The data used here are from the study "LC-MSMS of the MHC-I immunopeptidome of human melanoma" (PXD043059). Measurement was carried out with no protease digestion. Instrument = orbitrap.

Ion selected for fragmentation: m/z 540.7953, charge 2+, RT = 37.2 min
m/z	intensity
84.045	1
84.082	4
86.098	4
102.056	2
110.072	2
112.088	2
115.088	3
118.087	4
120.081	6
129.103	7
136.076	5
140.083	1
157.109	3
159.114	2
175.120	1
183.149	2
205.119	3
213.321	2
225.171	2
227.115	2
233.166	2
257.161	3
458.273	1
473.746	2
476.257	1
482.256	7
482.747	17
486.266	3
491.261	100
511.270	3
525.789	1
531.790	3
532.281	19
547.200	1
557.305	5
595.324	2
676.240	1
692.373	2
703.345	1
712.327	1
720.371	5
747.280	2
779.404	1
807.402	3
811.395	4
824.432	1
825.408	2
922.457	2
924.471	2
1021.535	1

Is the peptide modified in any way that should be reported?
None.

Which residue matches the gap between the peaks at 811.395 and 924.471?
The observed gap, 113.076, agrees with the residue mass of leucine or isoleucine (L/I), 113.084.

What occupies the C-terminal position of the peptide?
Valine (V)

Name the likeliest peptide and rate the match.
1. RLSEAYSRV (high, 99%)

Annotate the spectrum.
* 84.05 = immonium E-H2O
* 86.10 = immonium L/I
* 102.06 = immonium E
* 112.09 = immonium R-NH3
* 118.09 = y1
* 136.08 = immonium Y
* 257.16 = y2-NH3
* 458.27 = a4
* 473.75 = b8-NH3^2
* 482.26 = b8^2
* 486.27 = b4
* 531.79 = p-H2O^2
* 532.28 = p-NH3^2
* 557.31 = b5
* 595.32 = y5
* 692.37 = a6
* 703.35 = b6-NH3
* 720.37 = b6
* 779.40 = a7
* 807.40 = b7
* 811.40 = y7
* 924.47 = y8

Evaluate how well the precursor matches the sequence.
The calculated m/z equals 540.7935; accordingly, the error equals +3.4 ppm.

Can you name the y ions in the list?
y1, y5, y7 and y8.

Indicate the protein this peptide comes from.
Breast cancer anti-estrogen resistance protein 3 (BCAR3, O75815), residues 207 to 215.

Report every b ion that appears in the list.
b4, b5, b6, b7 and b8.